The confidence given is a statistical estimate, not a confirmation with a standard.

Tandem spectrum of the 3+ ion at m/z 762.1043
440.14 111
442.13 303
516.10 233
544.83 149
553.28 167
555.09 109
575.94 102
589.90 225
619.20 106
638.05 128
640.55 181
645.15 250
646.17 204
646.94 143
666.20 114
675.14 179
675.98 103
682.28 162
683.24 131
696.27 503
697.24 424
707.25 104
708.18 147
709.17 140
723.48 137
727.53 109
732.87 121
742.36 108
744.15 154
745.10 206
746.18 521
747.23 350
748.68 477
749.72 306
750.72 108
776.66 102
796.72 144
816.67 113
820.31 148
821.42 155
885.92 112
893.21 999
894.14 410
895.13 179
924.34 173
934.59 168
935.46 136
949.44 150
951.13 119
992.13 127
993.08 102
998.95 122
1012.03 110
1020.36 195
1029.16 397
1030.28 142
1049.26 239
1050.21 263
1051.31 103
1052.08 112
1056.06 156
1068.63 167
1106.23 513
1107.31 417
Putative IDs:
1) VKPDVLLGLSGVGGVFTEEVLR (0.99)
Formula: C104H174N26O31; Monoisotopic mass: 2283.2838 Da; Error: +3.2 ppm; Bond coverage: 12 of 21; Neutral mass: 2283.291 Da; Residues the ladder does not order: V1-K2, P3-D4, V5-L6, L7-L9, S10-V12, G14-V15, L21-R22
Fragment ions: 516.10 y4 | 645.15 y5 | 746.18 y6 | 893.21 y7 | 1049.26 y9 | 1106.23 y10 | 675.14 y13²⁺ | 816.67 y16²⁺ | 1029.16 y20²⁺ | 440.14 b4 | 589.90 b12²⁺ | 696.27 b15²⁺ | 820.31 b17²⁺ | 949.44 b19²⁺ | 998.95 b20²⁺ | 894.14 y7 M+1 | 1107.31 y10 M+1

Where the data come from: Protease used: trypsin. The data were collected using CID fragmentation. Fragment tolerance: 0.5 m/z.